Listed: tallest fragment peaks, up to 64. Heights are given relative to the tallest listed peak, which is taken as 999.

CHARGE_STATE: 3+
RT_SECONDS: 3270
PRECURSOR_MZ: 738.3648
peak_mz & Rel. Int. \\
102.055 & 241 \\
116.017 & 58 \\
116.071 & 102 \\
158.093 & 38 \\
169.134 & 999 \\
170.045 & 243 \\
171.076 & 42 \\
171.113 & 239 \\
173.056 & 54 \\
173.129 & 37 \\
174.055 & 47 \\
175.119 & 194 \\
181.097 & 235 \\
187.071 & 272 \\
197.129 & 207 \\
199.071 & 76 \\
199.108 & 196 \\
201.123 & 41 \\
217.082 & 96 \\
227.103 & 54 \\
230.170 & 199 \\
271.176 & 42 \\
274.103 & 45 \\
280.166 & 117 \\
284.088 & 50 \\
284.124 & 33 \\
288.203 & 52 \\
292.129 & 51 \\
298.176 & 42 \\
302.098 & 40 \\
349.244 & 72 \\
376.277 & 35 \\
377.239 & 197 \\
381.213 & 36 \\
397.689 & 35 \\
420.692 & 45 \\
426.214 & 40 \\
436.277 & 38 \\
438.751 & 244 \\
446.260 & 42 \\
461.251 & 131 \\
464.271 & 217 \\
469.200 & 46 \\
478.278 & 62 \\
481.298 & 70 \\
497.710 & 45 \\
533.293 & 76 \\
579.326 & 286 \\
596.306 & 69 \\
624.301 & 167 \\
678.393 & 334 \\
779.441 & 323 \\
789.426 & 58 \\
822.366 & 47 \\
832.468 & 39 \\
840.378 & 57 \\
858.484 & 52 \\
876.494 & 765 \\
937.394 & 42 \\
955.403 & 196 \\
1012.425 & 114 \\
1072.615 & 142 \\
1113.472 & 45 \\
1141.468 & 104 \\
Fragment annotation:
175.12  y1 +R
288.20  y2 +L
478.28  y3 +W(kyn)
579.33  y4 +T
678.39  y5 +V
779.44  y6 +T
876.49  y7 +P
438.75  y7++
1072.62  y9 +PV
377.24  b1 +(tmt)-F
464.27  b2 +S
624.30  b3 +C(cam)
840.38  b5 +DT
955.40  b6 +D
1012.43  b7 +G
1141.47  b8 +E
158.09  y1-NH3
271.18  y2-NH3
461.25  y3-NH3
858.48  y7-H2O
446.26  b2-H2O
822.37  b5-H2O
937.39  b6-H2O
349.24  a1
436.28  a2
596.31  a3
1113.47  a8
169.13  int. PV-CO
171.11  int. PT-CO
173.06  int. DG
173.13  int. TV-CO
181.10  int. PT-H2O
187.07  int. GE
197.13  int. PV
199.07  int. DT-H2O
199.11  int. PT
201.12  int. TV
217.08  int. DT
227.10  int. EP
274.10  int. TDG
280.17  int. VPT-H2O
284.09  int. DGE-H2O
284.12  int. GEP
292.13  int. TW(kyn)
298.18  int. VPT
302.10  int. DGE
102.06  E immonium
230.17  tag ion
Possible peptides:
1. (tmt)-FSC(cam)DTDGEPVPTVTW(kyn)LR - high, 90%
Modified residues: a TMT 6/10/11-plex tag on the N-terminus, carbamidomethylation on C3 and oxidation to kynurenine on W15 | Chemical formula: C94[13C]4H150N23[15N]O32S | Calculated mass: 2212.0673 Da | Precursor error: +2.4 ppm | Explained intensity: 88% | Backbone bonds with an ion: 14 of 16 | Organism: Mus musculus | Residues whose order the peaks leave open: D4-T5, P9-V10

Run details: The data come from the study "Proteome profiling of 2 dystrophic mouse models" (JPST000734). Sample from Mus musculus. Digestion was done with trypsin. The fragmentation method was HCD, and the measurements were made on Q Exactive.